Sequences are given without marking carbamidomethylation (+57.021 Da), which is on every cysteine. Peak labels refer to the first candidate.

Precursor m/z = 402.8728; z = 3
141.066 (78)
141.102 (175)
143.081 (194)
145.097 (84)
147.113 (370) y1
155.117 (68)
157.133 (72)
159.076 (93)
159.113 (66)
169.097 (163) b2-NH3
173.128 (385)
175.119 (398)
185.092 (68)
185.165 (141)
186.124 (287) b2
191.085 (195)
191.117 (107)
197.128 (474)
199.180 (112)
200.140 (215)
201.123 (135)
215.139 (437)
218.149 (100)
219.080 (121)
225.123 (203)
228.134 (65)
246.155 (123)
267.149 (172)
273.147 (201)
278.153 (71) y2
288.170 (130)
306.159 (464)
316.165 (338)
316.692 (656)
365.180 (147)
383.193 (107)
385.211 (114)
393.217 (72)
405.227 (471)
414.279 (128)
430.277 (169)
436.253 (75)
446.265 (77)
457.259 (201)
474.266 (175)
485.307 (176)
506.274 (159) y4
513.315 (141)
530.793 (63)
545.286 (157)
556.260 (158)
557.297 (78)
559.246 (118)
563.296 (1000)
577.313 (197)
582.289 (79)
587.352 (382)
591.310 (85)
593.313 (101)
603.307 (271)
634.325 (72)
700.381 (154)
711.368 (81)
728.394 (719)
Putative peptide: KGDLSAEEVMK
Probability: 0.90
Not ruled out: -
PTMs: none | Molecular formula: C50H87N13O19S | Calculated mass: 1205.5962 Da | Cleavages seen: 4 of 10 | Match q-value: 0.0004 | Source protein: Uncharacterized protein KIAA1143 homolog (Q3MHJ0) | Residues the ladder does not order: K1-G2, D3-E7, E8-V9

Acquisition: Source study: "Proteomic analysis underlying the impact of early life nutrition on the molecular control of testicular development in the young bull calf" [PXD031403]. Organism(s): Bos taurus. Recorded for this sample: material: testes parenchyma. Proteins were cut into peptides with trypsin. MS/MS on Q Exactive, fragmentation by HCD.